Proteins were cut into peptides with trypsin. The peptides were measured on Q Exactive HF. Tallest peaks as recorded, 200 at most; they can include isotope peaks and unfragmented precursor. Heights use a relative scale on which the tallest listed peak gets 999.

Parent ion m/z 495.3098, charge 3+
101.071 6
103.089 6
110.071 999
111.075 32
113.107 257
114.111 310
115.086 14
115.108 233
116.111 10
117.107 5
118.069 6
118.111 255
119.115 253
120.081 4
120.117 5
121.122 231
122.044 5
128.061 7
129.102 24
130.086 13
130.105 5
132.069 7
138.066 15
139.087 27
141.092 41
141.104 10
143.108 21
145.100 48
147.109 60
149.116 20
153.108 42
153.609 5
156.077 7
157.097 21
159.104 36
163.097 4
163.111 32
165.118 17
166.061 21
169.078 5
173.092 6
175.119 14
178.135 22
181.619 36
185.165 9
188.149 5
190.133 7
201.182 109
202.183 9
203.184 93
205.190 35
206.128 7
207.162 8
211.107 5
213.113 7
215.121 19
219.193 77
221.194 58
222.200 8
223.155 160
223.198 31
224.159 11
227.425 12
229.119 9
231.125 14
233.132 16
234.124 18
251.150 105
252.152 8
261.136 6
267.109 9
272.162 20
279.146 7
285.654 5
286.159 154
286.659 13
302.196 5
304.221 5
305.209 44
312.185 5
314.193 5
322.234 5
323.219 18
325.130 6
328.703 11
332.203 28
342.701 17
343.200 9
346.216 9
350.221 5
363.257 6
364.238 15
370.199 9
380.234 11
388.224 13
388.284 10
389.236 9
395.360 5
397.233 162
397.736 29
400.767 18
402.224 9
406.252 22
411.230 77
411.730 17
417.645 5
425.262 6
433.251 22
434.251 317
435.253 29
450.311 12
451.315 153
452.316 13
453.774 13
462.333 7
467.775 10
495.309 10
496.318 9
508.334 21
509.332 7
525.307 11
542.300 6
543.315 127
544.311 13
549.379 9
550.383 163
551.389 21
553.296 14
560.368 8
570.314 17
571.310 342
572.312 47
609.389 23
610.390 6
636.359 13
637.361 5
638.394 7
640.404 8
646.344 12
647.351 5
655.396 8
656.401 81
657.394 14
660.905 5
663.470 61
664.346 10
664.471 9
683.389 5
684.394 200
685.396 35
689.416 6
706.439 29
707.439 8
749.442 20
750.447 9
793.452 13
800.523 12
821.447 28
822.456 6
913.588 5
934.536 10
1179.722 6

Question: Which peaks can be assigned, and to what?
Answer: 110.071 [immonium H], 111.075 [immonium H iso1], 113.107 [tag reporter], 114.111 [tag reporter], 115.108 [tag reporter], 116.111 [tag reporter], 117.107 [tag reporter], 118.111 [tag reporter], 119.115 [tag reporter], 120.117 [tag reporter], 121.122 [tag reporter], 223.155 [int. HL-CO], 224.159 [int. HL-CO iso1], 251.150 [int. HL], 252.152 [int. HL iso1], 286.159 [b2++], 286.659 [b2++ iso1], 305.209 [tag ion], 342.701 [b3++], 343.200 [b3++ iso1], 400.767 [y4++], 402.224 [b4-H2O++], 411.230 [b4++], 411.730 [b4++ iso1], 434.251 [b1+], 435.253 [b1+ iso1], 451.315 [y1+], 452.316 [y1+ iso1], 467.775 [b5++], 495.309 [prec+++], 543.315 [a2+], 550.383 [y2+], 551.389 [y2+ iso1], 553.296 [b2-H2O+], 571.310 [b2+], 572.312 [b2+ iso1], 656.401 [a3+], 663.470 [y3+], 664.471 [y3+ iso1], 684.394 [b3+], 685.396 [b3+ iso1], 793.452 [a4+], 800.523 [y4+], 821.447 [b4+], 822.456 [b4+ iso1], 934.536 [b5+]

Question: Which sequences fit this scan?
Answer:
* [iTRAQ8plex]-EHLHIVK[iTRAQ8plex] (0.99)

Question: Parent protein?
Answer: Lectin, mannose binding 1 (LMAN1, A0A452G3R8), residues 449 to 455 (other genes whose proteins hold it: 2).

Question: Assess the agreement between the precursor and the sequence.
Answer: A theoretical m/z of 495.3117 puts the error at -3.8 ppm.

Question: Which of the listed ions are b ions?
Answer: b1, b2, b3, b4 and b5.